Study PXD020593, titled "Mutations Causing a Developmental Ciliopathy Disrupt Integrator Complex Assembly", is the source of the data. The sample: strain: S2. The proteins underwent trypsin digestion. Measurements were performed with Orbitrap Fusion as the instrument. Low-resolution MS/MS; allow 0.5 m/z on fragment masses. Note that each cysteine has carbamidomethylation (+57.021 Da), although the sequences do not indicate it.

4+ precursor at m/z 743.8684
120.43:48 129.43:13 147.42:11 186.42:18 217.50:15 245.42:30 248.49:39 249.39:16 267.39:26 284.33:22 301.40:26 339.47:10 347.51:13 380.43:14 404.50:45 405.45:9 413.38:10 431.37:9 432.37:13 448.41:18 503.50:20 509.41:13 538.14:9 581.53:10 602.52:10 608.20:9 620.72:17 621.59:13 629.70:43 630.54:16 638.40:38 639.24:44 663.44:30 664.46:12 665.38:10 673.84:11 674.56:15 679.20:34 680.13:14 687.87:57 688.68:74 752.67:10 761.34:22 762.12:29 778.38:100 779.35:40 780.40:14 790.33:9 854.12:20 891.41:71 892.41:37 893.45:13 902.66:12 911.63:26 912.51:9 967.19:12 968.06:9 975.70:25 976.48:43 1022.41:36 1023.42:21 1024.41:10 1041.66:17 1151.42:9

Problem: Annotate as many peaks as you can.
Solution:
147.42 → y1
248.49 → y2
347.51 → y3
404.50 → y4
503.50 → y5
663.44 → y6
778.38 → y7
891.41 → y8
1022.41 → y9
1151.42 → y10
267.39 → b2
380.43 → b3
509.41 → b4
975.70 → b8
538.14 → b9^2
581.53 → b10^2
638.40 → b11^2
687.87 → b12^2
790.33 → b14^2
854.12 → b15^2
911.63 → b16^2
976.48 → b17^2
1041.66 → b18^2
752.67 → b13-H2O^2
967.19 → b17-H2O^2
120.43 → F immonium
405.45 → y4 iso1
664.46 → y6 iso1
779.35 → y7 iso1
892.41 → y8 iso1
1023.42 → y9 iso1

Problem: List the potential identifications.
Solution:
1. EHLEKPIQVSNVFGQDEMIDCVGVTK [99%]

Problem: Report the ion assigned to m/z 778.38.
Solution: The peak at m/z 778.38 belongs to y7, i.e. the last 7 residues (DCVGVTK), charge 1+.

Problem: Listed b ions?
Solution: b2, b3, b4, b8, b9, b10, b11, b12, b14, b15, b16, b17 and b18.

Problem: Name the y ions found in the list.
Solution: y1, y2, y3, y4, y5, y6, y7, y8, y9 and y10.